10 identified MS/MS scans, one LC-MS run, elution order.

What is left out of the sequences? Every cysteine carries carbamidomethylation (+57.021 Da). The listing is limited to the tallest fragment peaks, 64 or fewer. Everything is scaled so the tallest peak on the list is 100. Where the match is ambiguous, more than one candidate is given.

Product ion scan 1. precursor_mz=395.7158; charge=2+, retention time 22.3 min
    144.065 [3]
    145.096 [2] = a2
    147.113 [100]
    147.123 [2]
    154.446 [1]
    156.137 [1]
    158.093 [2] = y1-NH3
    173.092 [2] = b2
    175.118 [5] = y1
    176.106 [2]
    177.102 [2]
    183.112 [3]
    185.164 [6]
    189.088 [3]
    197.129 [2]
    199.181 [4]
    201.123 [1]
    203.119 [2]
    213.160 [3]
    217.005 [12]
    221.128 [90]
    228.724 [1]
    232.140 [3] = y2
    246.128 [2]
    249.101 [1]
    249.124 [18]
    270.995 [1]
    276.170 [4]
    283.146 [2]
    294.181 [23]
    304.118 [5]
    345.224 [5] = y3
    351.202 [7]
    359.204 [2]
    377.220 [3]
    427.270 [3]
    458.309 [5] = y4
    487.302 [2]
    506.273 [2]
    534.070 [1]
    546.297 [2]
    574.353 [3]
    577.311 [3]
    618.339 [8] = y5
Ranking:
  ATCLLGR: probable, 90%
Molecular formula: C32H59N11O10S
Monoisotopic mass: 789.4167 Da
Precursor mass error: +0.4 ppm
Bond coverage: 5 of 6
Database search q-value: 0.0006
Taxon: Bos taurus
Neutral mass: 789.417 Da

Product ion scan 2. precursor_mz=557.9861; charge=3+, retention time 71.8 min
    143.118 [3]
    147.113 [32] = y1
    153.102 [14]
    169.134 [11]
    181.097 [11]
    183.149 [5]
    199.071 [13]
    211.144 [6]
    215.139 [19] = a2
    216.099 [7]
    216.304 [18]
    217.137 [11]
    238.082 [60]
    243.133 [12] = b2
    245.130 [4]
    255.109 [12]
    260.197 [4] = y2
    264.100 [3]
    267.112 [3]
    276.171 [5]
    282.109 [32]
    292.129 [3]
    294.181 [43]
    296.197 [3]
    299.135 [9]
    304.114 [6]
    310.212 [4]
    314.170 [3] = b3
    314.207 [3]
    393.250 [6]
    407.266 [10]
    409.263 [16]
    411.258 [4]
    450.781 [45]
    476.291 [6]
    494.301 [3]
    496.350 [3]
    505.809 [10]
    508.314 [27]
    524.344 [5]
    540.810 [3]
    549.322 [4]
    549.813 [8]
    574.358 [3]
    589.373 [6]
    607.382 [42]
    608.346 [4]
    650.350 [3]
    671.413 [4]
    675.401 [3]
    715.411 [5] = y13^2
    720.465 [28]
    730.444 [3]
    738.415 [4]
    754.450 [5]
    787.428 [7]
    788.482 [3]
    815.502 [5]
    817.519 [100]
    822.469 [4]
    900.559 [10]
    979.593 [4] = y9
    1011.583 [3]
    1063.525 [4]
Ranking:
  LEAIEHGLHELGLLK: probable, 90%
Molecular formula: C76H126N20O22
Monoisotopic mass: 1670.9356 Da
Precursor mass error: +0.5 ppm
Bond coverage: 5 of 14
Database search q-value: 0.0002
Taxon: Bos taurus
Neutral mass: 1670.936 Da

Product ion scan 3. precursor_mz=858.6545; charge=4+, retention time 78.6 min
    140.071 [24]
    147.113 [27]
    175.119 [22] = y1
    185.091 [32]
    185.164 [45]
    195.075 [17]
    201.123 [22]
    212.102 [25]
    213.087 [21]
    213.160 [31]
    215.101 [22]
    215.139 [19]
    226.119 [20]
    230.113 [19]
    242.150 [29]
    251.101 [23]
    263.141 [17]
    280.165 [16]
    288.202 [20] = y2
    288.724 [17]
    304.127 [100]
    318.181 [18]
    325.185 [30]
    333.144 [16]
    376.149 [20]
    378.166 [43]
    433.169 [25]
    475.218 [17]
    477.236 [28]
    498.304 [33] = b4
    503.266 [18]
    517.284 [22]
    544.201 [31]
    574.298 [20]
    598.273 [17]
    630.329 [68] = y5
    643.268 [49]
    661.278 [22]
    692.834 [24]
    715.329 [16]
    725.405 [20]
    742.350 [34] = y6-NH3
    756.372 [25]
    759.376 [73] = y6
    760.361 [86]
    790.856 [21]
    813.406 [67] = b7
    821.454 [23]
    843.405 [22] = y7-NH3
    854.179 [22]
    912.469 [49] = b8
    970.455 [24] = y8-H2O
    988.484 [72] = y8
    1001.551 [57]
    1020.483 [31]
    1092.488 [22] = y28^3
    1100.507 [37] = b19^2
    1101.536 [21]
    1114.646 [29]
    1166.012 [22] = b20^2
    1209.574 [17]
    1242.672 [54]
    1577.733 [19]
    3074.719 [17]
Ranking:
  RIIDEEGVESINDMFHENAMLQTENNNLR: probable, 90%
Molecular formula: C142H227N43O52S2
Monoisotopic mass: 3430.5882 Da
Precursor mass error: +0.2 ppm
Bond coverage: 11 of 28
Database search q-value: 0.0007
Taxon: Bos taurus
Neutral mass: 3430.589 Da

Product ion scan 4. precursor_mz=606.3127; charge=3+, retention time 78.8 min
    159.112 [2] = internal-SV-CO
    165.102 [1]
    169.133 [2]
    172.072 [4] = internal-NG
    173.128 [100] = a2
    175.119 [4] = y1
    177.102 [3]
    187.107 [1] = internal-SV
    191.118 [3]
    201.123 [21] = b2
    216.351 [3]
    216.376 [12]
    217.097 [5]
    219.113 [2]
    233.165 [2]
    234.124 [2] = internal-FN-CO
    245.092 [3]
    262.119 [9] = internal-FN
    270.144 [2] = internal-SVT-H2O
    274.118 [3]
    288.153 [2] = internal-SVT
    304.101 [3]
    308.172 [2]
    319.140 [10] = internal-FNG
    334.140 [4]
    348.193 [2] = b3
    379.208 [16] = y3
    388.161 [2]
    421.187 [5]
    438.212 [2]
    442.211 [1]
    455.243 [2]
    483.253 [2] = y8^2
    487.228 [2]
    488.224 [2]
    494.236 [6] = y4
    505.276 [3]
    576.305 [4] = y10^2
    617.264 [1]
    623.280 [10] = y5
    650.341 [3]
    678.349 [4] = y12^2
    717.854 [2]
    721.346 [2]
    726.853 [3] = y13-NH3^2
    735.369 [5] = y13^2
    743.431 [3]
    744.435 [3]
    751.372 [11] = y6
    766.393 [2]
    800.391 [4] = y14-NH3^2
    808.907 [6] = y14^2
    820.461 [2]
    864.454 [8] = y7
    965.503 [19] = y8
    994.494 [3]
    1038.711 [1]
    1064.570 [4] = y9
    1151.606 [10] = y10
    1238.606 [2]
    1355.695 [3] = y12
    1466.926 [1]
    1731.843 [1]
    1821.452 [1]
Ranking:
  SIFNGFSVTLKEDGFR: confident, 99%
Molecular formula: C83H125N21O25
Monoisotopic mass: 1815.9155 Da
Precursor mass error: +0.4 ppm
Bond coverage: 12 of 15
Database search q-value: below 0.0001
Taxon: Bos taurus
Neutral mass: 1815.916 Da

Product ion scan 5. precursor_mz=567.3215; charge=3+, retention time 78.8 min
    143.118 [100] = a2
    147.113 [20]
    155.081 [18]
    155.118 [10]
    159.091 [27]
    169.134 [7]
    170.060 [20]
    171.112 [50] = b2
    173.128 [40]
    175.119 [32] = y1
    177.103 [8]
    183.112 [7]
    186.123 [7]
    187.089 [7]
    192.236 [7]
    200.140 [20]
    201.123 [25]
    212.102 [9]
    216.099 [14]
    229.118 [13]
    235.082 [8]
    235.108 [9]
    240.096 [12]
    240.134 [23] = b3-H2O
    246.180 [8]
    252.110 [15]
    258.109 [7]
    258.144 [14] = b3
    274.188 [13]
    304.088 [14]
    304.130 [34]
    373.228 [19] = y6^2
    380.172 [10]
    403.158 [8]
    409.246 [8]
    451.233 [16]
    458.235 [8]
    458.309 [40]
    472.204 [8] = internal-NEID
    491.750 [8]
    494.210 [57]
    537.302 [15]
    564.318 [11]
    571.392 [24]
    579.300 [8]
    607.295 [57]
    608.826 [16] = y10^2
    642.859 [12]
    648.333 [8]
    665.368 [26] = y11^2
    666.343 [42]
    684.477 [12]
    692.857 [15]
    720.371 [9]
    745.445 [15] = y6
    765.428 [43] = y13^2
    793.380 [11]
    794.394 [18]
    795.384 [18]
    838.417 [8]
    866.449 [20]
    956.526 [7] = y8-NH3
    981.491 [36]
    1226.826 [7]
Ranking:
  AVSLINEIDIGRFPR: probable, 90%
Molecular formula: C76H126N22O22
Monoisotopic mass: 1698.9417 Da
Precursor mass error: +0.6 ppm
Bond coverage: 6 of 14
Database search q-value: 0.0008
Taxon: Bos taurus
Neutral mass: 1698.943 Da

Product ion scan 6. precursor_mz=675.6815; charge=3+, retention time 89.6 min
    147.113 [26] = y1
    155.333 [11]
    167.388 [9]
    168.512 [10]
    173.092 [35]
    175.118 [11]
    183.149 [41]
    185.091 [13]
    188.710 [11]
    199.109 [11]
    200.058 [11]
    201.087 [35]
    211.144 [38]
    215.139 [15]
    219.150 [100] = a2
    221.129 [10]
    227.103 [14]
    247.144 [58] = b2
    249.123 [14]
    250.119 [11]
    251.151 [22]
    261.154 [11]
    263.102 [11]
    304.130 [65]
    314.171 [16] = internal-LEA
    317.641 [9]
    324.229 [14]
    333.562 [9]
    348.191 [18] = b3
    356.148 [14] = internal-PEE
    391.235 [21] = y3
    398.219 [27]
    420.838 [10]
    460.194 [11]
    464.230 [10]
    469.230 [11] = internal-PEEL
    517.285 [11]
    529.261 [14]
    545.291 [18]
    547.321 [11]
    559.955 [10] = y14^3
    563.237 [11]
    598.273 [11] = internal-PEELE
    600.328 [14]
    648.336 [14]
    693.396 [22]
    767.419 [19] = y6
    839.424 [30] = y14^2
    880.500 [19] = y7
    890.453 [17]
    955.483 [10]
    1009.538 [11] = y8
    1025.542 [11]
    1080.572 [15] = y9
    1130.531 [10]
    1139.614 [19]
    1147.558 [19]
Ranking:
  VFTPEELEAEIGRYPFK: confident, 99%
Molecular formula: C95H141N21O28
Monoisotopic mass: 2024.0255 Da
Precursor mass error: -1.4 ppm
Bond coverage: 8 of 16
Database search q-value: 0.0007
Taxon: Bos taurus
Neutral mass: 2024.023 Da

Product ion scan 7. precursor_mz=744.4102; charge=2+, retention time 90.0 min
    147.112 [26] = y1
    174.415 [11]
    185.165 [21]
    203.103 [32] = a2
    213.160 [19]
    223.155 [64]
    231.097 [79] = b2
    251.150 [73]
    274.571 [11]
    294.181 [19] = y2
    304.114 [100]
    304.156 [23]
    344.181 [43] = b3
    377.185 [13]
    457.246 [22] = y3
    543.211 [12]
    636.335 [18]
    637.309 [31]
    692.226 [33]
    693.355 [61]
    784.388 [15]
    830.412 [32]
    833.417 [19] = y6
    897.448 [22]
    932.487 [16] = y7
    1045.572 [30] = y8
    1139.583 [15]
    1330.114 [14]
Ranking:
  TELVLVNYVYFK: confident, 99%
Molecular formula: C73H110N14O19
Monoisotopic mass: 1486.8072 Da
Precursor mass error: -0.9 ppm
Bond coverage: 8 of 11
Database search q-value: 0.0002
Neutral mass: 1486.806 Da
Probably co-isolated: HLSGNQFILELFHGPTGSFK, 3+, precursor 743.72. Ions: 251.150 [b2] | 636.335 [y6] | 637.309 [b6] | 693.355 [y7] | 830.412 [y8] | 1139.583 [b10]

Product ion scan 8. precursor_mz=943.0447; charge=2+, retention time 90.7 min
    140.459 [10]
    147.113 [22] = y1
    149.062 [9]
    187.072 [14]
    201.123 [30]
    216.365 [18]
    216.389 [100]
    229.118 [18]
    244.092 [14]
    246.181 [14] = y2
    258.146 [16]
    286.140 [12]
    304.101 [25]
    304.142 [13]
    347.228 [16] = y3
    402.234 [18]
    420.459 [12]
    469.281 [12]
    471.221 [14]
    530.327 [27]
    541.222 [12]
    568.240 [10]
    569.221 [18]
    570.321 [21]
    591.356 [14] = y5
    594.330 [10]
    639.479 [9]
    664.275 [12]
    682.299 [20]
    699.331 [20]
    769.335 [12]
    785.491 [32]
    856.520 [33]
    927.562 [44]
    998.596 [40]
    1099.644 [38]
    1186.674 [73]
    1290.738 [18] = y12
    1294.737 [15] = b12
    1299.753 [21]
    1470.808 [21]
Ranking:
  VRIPEGSILTLDMLTVK: probable, 90%
Molecular formula: C84H149N21O25S
Monoisotopic mass: 1884.0754 Da
Precursor mass error: -0.3 ppm
Bond coverage: 5 of 16
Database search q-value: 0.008
Taxon: Bos taurus
Neutral mass: 1884.075 Da
Probably co-isolated: DIGEGNLSTAAAAALAAAAVK, 2+, precursor 943.01. Ions: 229.118 [b2] | 286.140 [b3] | 530.327 [y6] | 699.331 [b7] | 785.491 [y9] | 856.520 [y10] | 927.562 [y11] | 998.596 [y12] | 1099.644 [y13] | 1186.674 [y14]

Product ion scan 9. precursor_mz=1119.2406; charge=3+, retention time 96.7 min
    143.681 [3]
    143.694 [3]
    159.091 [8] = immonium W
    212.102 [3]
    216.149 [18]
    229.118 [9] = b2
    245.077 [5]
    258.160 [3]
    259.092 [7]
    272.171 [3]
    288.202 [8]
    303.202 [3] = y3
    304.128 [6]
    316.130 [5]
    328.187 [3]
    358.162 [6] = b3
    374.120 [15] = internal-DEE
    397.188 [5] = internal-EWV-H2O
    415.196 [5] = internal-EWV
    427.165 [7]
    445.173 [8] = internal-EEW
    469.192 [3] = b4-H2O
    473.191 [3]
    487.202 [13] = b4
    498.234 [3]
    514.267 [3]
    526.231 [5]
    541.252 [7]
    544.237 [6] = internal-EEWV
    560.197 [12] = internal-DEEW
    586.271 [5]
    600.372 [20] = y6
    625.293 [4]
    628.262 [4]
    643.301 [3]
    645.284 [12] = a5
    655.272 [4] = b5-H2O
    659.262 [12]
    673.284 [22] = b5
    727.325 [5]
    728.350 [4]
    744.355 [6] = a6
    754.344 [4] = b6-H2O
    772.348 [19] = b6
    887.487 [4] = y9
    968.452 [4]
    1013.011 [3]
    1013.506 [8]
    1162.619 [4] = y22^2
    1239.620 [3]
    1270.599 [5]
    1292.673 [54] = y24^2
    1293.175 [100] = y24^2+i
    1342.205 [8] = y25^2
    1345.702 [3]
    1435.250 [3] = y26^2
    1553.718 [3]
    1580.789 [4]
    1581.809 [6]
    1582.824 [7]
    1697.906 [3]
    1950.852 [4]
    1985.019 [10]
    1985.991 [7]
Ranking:
  LDEEWVPYSTSASLYIRPTFIGTEPSLGVK: probable, 90%
Molecular formula: C155H235N35O48
Monoisotopic mass: 3354.7024 Da
Precursor mass error: -0.7 ppm
Bond coverage: 9 of 29
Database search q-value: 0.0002
Taxon: Bos taurus
Neutral mass: 3354.700 Da

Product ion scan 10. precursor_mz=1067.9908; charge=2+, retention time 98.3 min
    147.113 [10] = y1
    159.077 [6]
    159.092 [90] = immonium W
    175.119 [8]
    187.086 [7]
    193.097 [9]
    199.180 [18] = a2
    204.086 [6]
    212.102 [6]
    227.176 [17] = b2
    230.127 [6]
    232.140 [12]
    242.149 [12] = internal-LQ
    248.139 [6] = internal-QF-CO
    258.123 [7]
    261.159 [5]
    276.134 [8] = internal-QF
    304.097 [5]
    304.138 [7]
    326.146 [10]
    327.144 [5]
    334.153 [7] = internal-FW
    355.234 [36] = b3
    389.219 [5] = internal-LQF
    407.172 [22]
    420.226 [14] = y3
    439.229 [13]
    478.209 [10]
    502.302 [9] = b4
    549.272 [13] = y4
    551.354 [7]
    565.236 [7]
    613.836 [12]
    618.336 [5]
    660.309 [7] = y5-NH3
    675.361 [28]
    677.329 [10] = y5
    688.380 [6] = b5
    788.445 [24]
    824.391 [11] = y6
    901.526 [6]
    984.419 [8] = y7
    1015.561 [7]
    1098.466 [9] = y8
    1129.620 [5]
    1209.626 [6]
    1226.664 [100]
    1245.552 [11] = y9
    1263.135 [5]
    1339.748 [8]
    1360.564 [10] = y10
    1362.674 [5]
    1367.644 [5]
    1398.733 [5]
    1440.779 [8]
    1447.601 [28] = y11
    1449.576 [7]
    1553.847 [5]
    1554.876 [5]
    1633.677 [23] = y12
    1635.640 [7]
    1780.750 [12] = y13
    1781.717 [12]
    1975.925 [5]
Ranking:
  ILQFWSDFNCFQECLK: confident, 99%
Molecular formula: C98H139N23O27S2
Monoisotopic mass: 2133.9652 Da
Precursor mass error: +0.9 ppm
Bond coverage: 13 of 15
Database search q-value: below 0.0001
Taxon: Bos taurus
Neutral mass: 2133.967 Da
Probably co-isolated: GYWASLDASTQTTHELTIPNNLIGCIIGR, 3+, precursor 1067.87. Ions: 175.119 [y1] | 232.140 [y2] | 407.172 [b3] | 478.209 [b4] | 565.236 [b5] | 618.336 [y5] | 675.361 [y6] | 788.445 [y7] | 901.526 [y8] | 1129.620 [y10] | 1226.664 [y11] | 1339.748 [y12] | 1975.925 [b18]

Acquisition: Sample source (organism): Bos taurus. The proteins underwent trypsin digestion. Acquisition: HCD on Q Exactive HF.